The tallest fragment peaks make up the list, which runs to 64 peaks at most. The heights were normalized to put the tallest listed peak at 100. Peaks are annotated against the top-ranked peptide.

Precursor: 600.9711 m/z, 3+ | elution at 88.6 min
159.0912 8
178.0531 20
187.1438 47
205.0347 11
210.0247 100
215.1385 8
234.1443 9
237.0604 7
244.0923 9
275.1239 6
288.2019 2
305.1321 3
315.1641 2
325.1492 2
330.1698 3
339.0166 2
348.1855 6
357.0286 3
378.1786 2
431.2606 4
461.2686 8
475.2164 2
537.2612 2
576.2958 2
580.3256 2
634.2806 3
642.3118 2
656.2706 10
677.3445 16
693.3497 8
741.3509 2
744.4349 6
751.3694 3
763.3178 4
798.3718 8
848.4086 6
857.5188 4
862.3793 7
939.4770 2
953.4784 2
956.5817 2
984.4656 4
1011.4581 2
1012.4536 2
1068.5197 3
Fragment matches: 234.1443 -> y2+ +SK | 348.1855 -> y3+ +N | 461.2686 -> y4+ +L | 576.2958 -> y5+ +D | 677.3445 -> y6+ +T | 953.4784 -> y8+ +YI | 1068.5197 -> y9+ +D | 215.1385 -> b2+ +TI | 330.1698 -> b3+ +D | 848.4086 -> b7+ | 1011.4581 -> b8+ +Y | 187.1438 -> a2+ | 315.1641 -> internal-LNS | 1012.4536 -> b8+ isotope
Likeliest peptide: TIDQFKDYITDLNSK
Reliability: very high
Modifications: none | Molecular formula: C80H125N19O28 | Calculated mass: 1799.8941 Da | Matched intensity: 32% | Backbone bonds with an ion: 10 of 14 | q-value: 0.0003 | Measured neutral mass: 1799.891 Da

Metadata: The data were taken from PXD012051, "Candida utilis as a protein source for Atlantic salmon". The origin of the sample is Salmo salar. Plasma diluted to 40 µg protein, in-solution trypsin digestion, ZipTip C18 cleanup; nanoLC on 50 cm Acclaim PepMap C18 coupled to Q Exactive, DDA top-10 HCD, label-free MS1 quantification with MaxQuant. Experimental condition: material: blood plasma. For digestion, trypsin was used. Recorded on Q Exactive.